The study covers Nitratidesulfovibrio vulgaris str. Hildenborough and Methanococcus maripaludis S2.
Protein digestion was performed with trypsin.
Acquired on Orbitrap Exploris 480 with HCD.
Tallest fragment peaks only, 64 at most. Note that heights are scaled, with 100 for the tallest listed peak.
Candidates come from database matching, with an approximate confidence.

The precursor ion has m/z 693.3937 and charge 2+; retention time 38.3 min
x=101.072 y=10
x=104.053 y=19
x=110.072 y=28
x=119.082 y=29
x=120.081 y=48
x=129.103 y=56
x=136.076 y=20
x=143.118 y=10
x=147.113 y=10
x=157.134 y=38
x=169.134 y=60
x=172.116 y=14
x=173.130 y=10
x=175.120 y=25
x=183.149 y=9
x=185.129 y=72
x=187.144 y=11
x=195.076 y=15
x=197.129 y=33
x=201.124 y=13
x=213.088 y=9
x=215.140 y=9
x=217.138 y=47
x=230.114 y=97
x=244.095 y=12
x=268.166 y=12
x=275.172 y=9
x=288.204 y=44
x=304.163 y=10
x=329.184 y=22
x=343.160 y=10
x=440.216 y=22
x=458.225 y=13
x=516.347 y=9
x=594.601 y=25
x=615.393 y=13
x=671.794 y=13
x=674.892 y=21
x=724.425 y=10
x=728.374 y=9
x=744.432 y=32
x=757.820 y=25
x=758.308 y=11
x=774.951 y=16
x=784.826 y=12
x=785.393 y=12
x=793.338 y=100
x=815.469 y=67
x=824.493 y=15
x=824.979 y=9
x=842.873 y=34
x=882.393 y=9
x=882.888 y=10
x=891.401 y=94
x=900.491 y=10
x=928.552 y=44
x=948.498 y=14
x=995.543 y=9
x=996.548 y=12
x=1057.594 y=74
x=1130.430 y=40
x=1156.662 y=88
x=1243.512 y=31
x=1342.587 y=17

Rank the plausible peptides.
{"TQVELAEVLDIR": "99%"}

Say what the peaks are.
imm Q 101.072
y1 175.120
b2-NH3 213.088
b2 230.114
y2 288.204
b3 329.184
b4-H2O 440.216
b4 458.225
y6 744.432
y7 815.469
y8 928.552
y9 1057.594
y10 1156.662

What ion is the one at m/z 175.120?
mz=175.120; ion=y1; description=the last residue (R), charge 1+

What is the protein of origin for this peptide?
DNA-binding protein, putative (DVU_0682, Q72E96, Nitratidesulfovibrio vulgaris), residues 49 to 60.

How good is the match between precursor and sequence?
Referenced to the computed m/z of 693.3854, the error is +12.0 ppm.